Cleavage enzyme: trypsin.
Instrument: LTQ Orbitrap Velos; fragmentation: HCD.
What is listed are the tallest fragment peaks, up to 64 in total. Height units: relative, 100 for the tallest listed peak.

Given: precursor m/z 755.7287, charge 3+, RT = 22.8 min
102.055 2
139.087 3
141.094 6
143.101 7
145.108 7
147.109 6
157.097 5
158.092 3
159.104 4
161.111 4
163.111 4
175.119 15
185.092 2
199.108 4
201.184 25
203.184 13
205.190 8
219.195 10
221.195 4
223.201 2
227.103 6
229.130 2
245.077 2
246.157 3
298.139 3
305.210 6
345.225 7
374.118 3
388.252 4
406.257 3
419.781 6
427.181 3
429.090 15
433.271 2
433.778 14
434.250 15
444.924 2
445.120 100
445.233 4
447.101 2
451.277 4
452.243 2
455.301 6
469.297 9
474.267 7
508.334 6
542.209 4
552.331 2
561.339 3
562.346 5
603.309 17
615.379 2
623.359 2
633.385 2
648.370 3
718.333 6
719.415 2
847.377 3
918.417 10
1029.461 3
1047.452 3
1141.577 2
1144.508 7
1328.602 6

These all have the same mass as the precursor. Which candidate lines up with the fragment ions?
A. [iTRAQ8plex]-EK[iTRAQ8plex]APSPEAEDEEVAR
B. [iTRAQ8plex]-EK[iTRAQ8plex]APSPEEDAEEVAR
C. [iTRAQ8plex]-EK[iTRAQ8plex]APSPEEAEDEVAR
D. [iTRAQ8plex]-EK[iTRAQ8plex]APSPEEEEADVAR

Answer: A
The b and y ions that match come to 15 for A, 13 for B, 13 for C and 11 for D.

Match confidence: confident
Ions assigned: y5 = 603.31; b1 = 434.25; y1 = 175.12; b2(2+) = 433.78; y8 = 918.42; b3(2+) = 469.30; y4 = 474.27; y10 = 1144.51; y3 = 345.23; y12 = 1328.60; y6 = 718.33; tag ion = 305.21; int PEAED = 542.21; y1-NH3 = 158.09; int EDE = 374.12; int PEA = 298.14; y9-H2O = 1029.46; b5(2+) = 561.34; a1 = 406.26; y9 = 1047.45; y2 = 246.16; y7 = 847.38; int PEAE = 427.18; immonium E = 102.06; y2-NH3 = 229.13; b5-H2O(2+) = 552.33